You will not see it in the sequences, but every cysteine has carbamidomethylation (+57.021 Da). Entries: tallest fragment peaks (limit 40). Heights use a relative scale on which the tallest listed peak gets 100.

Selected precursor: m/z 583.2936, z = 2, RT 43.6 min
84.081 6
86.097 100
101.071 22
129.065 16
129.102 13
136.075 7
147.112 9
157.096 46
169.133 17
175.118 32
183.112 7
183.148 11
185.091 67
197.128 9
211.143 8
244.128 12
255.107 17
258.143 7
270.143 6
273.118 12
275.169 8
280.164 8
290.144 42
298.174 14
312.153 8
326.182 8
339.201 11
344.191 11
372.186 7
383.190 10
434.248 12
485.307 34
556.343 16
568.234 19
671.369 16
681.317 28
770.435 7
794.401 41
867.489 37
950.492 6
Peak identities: 175.118 y1, 290.144 y2, 568.234 y4, 681.317 y5, 794.401 y6, 950.492 y8, 129.065 b2, 273.118 b4, 372.186 b5, 255.107 b4-H2O, 101.071 a2, 344.191 a5, 129.102 internal-GV-CO, 157.096 internal-GV, 244.128 internal-SGV, 86.097 imm(L/I), 136.075 imm(Y)
Peptide call: GASGVLLYDDR 0.99
Modifications: none; Calculated monoisotopic mass: 1164.5775 Da; Precursor mass error: -4.2 ppm; Share of listed intensity explained: 56%; Cleavages seen: 8 of 10; From protein: Regulator of SigK (NITMOv2_2458, A0A0K2GD38); Protein positions: 241-251

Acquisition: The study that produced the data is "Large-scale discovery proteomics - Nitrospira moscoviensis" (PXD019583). Sample organism: Nitrospira moscoviensis. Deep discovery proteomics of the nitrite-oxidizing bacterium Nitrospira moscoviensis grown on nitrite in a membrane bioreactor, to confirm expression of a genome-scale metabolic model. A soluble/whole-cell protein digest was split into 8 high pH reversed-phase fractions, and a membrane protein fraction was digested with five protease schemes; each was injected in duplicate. Recorded for this sample: run type: fraction series; strain: M-1; genome: NZ_CP011801.1; material: cells; medium: NOB mineral salts medium with nitrite; setting: membrane bioreactor, steady state; extract: soluble protein fraction, high pH reversed-phase fractionated; fraction: high pH fraction 3. Proteolysis: trypsin. Spectra from Q Exactive.